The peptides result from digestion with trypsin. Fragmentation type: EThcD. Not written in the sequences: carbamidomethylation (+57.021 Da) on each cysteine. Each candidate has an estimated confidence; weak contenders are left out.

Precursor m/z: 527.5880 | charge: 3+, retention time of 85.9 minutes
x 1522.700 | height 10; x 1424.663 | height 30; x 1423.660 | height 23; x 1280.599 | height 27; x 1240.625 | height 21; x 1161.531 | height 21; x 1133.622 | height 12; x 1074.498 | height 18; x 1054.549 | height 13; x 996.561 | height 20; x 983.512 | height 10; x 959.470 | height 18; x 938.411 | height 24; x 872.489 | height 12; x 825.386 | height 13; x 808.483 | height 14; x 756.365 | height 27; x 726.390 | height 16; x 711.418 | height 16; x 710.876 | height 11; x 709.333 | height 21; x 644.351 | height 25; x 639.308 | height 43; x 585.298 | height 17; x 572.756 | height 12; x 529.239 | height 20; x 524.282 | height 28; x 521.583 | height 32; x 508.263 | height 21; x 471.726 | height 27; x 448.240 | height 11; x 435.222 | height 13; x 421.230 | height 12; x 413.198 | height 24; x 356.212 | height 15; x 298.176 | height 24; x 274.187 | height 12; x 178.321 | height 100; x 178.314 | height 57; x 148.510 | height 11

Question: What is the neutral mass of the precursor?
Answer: Using (m/z − 1.00728) × 3, the mass is 1579.742 Da.

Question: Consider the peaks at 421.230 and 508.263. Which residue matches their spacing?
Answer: It works out to 87.033, which fits serine (S) (residue mass 87.032).

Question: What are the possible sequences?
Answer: FHITAGEWDSYVR
Confidence: 90%
Other contenders: FHVTAAEWDSYVR (10%)

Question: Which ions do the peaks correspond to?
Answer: y2 (274.187), y4 (524.282), y5 (639.308), y6 (825.386), y6++ (413.198), z3 (421.230), z4 (508.263), z7 (938.411), z11 (1280.599), z12++ (709.333), b7 (756.365), b8++ (471.726), b9++ (529.239), b10++ (572.756), c6 (644.351), c8 (959.470), c9 (1074.498), c10 (1161.531), c12 (1423.660), p-H2O+++ (521.583), c12 M+1 (1424.663)